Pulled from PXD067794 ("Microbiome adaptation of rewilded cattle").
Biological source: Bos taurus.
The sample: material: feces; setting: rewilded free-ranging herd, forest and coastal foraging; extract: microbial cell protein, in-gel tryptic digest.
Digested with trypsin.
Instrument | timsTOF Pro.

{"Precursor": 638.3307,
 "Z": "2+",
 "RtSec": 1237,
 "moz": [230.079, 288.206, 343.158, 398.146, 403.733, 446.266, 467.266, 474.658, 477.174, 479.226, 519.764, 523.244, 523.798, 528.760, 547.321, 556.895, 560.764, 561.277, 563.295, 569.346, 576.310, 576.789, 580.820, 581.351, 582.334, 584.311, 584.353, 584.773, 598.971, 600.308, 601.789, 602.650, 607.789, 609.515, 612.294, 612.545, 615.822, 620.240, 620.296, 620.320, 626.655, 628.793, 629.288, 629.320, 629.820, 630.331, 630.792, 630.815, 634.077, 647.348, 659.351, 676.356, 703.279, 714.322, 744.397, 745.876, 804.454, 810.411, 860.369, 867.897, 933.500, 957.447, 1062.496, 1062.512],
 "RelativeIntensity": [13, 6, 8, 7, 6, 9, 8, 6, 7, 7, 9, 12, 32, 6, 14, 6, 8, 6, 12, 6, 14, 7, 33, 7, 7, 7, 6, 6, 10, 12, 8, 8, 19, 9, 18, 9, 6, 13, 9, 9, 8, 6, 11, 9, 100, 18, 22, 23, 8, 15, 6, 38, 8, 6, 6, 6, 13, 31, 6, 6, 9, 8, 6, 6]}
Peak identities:
- 288.206: y2 +LR
- 446.266: y4 +AS
- 547.321: y5 +T
- 676.356: y6 +E
- 804.454: y7 +K
- 933.500: y8 +E
- 523.798: y9++ +L
- 580.820: y10++ +N
- 230.079: b2 +DN
- 343.158: b3 +L
- 600.308: b5 +EK
- 629.320: precursor-H2O++
- 629.820: precursor-NH3++
Sequences that fit:
  DNLEKETASLR [high]
PTMs: none
Intensity explained: 38%
Backbone bonds with an ion: 8 of 10
Protein: Apolipoprotein A-I (APOA1, P15497)
Taxon: Bos taurus
Neutral mass: 1274.647 Da